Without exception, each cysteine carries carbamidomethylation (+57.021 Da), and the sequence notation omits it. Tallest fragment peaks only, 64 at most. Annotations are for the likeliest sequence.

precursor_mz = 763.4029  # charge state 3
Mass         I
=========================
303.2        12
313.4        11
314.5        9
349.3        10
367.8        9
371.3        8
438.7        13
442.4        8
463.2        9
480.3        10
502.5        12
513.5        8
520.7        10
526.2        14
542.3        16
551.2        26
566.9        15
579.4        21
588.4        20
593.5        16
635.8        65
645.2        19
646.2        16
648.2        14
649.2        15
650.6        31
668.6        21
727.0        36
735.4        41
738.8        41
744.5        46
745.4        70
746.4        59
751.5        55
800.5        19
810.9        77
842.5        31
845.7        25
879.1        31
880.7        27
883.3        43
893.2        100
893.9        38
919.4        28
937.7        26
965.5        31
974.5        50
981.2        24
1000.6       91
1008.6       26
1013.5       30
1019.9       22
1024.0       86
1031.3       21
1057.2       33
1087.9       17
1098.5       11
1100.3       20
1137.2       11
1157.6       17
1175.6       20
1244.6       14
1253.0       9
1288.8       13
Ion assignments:
668.6,y6
1000.6,y9 +FNA
371.3,b4
1175.6,b12
588.4,b12++
1288.8,b13 +I
645.2,b13++
810.9,b16++ +FNA
974.5,b19++ +LDV
1024.0,b20++ +V
1157.6,b12-H2O
579.4,b12-H2O++
635.8,b13-H2O++
965.5,b19-H2O++
Peptide call: IGTVGSMEVAETIFNALDVVSK(+8.01) 0.90
PTMs: a heavy SILAC label on K22
Elemental formula: C94[13C]6H166N22[15N]2O34S
Mass error: +0.3 ppm
Share of listed intensity explained: 30%
Species: Staphylococcus aureus

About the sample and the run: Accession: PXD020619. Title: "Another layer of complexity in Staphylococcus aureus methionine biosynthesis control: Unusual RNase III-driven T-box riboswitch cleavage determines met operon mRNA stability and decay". Species sampled: Staphylococcus aureus subsp. aureus str. Newman. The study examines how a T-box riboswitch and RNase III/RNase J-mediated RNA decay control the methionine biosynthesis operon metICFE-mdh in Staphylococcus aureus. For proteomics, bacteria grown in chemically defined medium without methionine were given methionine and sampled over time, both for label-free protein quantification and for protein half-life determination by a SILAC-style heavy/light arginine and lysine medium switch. Experimental condition: strain: Newman; material: cells; medium: chemically defined medium without methionine; treatment: methionine addition after methionine deprivation; dose: 10 mM methionine. Peptides were produced with trypsin as the protease. Fragment masses are of low resolution, good to about 0.5 m/z.